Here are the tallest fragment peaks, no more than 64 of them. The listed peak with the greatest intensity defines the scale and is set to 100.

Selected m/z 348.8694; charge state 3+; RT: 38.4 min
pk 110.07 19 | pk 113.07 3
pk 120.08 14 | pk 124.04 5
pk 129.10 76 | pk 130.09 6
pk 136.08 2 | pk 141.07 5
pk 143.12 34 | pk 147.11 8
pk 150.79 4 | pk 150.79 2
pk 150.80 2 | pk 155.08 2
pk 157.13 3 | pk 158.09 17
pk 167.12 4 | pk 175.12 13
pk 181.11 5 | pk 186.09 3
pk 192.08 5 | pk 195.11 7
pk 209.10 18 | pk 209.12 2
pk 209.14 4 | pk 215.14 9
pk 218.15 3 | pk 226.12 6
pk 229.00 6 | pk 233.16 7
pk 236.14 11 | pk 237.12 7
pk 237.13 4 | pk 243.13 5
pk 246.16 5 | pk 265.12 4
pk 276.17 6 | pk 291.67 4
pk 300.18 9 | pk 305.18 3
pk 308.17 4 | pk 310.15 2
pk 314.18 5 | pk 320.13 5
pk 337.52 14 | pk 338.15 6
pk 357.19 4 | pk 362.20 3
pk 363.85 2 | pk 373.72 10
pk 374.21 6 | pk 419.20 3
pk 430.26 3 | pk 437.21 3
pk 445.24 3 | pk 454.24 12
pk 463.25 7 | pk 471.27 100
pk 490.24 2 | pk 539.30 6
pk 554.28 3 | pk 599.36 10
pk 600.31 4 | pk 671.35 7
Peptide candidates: {"NALFKPQAR": "almost certain, 99%"}
Elemental formula: C47H77N15O12; Error: -1.2 ppm; Matched intensity: 38%; Backbone bonds with an ion: 7 of 8; Protein match: Clathrin heavy chain (CHLRE_02g101400v5, A0A2K3E2B8); Taxon: Chlamydomonas reinhardtii; Stretches of unproven order: N1-A2
Fragment matches: y1 175.12, y2 246.16, y3 374.21, y4 471.27, y4++ 236.14, y5 599.36, y5++ 300.18, y6++ 373.72, y7++ 430.26, b2 186.09, y3-NH3 357.19, y4-NH3 454.24, y5-NH3++ 291.67, a2 158.09, immonium F 120.08

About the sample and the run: Origin (species): Chlamydomonas reinhardtii. Recorded for this sample: material: soluble secretome of mating gametes; extract: SDS-PAGE gel slice, tryptic digest. Digest: trypsin. Source instrument: Orbitrap Fusion.